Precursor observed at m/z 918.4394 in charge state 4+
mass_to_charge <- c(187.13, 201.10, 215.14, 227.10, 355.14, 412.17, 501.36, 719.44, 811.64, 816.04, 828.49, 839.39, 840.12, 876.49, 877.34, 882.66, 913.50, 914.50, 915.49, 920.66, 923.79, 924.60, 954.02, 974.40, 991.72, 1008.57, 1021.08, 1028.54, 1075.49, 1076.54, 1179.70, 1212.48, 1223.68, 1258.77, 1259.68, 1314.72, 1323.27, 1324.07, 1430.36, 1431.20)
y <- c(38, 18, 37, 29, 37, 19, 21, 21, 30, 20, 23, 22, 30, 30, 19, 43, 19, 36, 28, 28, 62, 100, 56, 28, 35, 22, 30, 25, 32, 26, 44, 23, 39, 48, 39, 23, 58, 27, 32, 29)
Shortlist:
1. LSSGPEQITLEASSTEGHPGAPSPQHTDQTEAFQK[+8.0142] (confident)
PTMs: a heavy SILAC label on K35
Bonds covered: 15 of 34
Precursor neutral mass: 3669.728 Da
Order not fixed by the main ion series: L1-S2, S3-Q7, A12-S13, S14-E16, G17-H18, P19-A21, P22-S23, P24-Q25, D28-E31, A32-K35
Matched peaks: b(2) = 201.10 | y(3)-H2O = 412.17 | y(4) = 501.36 | y(12) 2+ = 719.44 | y(14) 2+ = 811.64 | y(23) 3+ or b(16) 2+ = 816.04 | y(24) 3+ = 839.39 | y(25) 3+ = 882.66 | b(9) = 913.50 | y(17) 2+ = 923.79 | y(27) 3+ = 954.02 | y(8) = 974.40 | y(28) 3+ = 991.72 | b(10)-H2O = 1008.57 | y(19) 2+ = 1021.08 | y(9) = 1075.49 | y(9) 13C = 1076.54 | y(22) 2+ = 1179.70 | y(10) = 1212.48 | y(24) 2+ = 1258.77 | y(25) 2+ = 1323.27 | y(27) 2+ = 1430.36

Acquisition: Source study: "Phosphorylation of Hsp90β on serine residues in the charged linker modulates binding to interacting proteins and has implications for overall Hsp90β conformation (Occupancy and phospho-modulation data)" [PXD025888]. Sample origin: Homo sapiens. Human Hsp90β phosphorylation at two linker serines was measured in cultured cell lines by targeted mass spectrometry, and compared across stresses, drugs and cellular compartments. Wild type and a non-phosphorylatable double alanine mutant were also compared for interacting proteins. Instrument of acquisition: Orbitrap Fusion. Low-resolution MS/MS; allow 0.5 m/z on fragment masses.